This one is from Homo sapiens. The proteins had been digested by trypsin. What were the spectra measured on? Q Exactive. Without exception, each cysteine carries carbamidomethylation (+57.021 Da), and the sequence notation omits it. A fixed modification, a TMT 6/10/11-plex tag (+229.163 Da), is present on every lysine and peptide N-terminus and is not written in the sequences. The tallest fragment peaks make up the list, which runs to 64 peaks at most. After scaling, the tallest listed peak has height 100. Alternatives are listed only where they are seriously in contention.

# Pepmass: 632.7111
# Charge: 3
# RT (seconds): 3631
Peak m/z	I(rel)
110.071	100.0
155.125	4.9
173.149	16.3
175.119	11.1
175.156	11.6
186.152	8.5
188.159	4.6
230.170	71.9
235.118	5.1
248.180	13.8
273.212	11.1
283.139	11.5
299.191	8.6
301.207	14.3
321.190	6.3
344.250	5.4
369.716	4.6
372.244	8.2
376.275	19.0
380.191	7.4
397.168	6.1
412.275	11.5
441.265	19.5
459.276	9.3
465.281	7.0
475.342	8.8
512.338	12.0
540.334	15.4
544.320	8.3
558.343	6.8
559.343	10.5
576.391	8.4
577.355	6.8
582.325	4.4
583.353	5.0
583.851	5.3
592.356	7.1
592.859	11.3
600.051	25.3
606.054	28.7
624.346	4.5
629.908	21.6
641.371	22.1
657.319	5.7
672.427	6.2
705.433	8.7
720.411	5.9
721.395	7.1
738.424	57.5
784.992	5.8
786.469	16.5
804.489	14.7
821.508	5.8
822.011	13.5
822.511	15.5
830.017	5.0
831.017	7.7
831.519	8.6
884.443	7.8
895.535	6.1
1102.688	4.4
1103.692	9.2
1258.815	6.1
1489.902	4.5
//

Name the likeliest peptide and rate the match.
AAS[Phospho]VPKVETVK
P(correct): 99%

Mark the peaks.
tag ion (230.170), a1 (273.212), b1 (301.207), a2 (344.250), b2 (372.244), y1 (376.275), b3-H3PO4 (441.265), y2 (475.342), b4-H3PO4 (540.334), y3 (576.391), parent-H3PO4+++ (600.051), y7++ (629.908), y4 (705.433), y7 (1258.815)